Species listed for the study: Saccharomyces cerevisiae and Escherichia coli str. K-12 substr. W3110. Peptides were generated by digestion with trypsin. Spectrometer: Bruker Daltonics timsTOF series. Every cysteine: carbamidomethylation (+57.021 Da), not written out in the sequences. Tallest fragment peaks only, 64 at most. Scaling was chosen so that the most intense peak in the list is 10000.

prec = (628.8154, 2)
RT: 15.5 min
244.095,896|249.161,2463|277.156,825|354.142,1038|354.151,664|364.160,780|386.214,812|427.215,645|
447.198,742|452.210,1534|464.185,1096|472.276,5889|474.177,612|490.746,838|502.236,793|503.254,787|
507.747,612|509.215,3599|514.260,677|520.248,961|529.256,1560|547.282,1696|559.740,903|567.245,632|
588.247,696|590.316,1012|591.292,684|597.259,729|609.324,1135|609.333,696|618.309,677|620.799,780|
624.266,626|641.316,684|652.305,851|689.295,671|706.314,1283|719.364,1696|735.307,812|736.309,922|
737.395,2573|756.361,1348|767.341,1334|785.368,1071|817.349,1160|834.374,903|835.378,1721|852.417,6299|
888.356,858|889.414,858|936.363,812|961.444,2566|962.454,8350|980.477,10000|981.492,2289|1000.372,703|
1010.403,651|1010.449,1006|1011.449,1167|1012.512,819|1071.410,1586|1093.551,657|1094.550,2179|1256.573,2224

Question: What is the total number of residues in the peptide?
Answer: Residues: 10.

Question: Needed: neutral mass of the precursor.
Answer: Applying (m/z − 1.00728) × 2 yields 1255.616 Da.

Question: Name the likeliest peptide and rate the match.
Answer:
* YIQDQHPEVK | 99%

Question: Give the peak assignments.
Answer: 249.161 a2, 277.156 b2, 364.160 int. HPE, 472.276 y4, 490.746 y8++, 502.236 b4-H2O, 520.248 b4, 547.282 y9++, 609.333 y5, 737.395 y6, 767.341 b6-H2O, 785.368 b6, 835.378 y7-NH3, 852.417 y7, 962.454 y8-H2O, 980.477 y8, 1011.449 b8, 1093.551 y9
Probable co-eluting peptide: AIASDCADGM(+15.99)TK, charge 2, m/z 628.26; its peaks: 567.245 y5, 689.295 b7, 1000.372 y9, 1071.410 y10